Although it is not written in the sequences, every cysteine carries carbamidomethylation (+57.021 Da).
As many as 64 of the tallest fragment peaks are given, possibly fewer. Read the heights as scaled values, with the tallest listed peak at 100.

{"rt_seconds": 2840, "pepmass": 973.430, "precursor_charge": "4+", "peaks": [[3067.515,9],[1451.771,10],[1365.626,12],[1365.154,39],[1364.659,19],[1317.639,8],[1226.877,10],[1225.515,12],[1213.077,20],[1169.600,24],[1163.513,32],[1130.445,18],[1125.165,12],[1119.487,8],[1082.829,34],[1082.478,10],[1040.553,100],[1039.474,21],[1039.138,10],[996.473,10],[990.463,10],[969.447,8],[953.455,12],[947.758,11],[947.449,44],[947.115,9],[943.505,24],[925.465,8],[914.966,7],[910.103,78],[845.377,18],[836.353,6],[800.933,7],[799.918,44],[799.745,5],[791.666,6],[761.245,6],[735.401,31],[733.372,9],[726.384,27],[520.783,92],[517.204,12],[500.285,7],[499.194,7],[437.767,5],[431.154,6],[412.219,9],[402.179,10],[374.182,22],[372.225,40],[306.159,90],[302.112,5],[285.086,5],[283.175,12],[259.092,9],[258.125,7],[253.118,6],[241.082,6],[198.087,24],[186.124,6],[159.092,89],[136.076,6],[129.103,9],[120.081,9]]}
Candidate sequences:
  GSAWDEEEEEPPDHQYYNDFPGKEPPLGGVVDMR with an M+1 precursor [0.85]
  GSAWDEEEEEPPDHQYYN(+0.98)DFPGKEPPLGGVVDMR [0.05]
Modifications: none
Elemental formula: C171H241N43O60S
Share of listed intensity explained: 69%
Bond coverage: 12 of 33
Protein match: SHC-transforming protein 1 (SHC1, P29353)
Location: 334-367
Species: Homo sapiens
Observed mass: 3889.691 Da (M+1 peak)
Peak identities under the best match: immonium F = 120.081, immonium Y = 136.076, immonium W = 159.092, int(GK) = 186.124, b3-H2O = 198.087, int(EE-H2O) = 241.082, int(AW) = 258.125, int(EE) = 259.092, int(PGK) = 283.175, int(WD) = 302.112, y2 = 306.159, a4 = 374.182, b4 = 402.179, int(PGKE) = 412.219, int(WDE) = 431.154, b5-H2O = 499.194, b5 = 517.204, y10^2 = 520.783, y14^2 = 726.384, y7 = 733.372, y15^2 = 799.918, y24^3 = 910.103, y9 = 943.505, y27^3 = 1039.138, y27^3 iso1 = 1039.474, y10 = 1040.553, y29^3 = 1125.165, y30^3 = 1163.513, y11 = 1169.600, y31^3 = 1225.515, y24^2 = 1364.659, y24^2 iso1 = 1365.154, y14 = 1451.771

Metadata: Source species: Homo sapiens. Method used for fragmentation: HCD.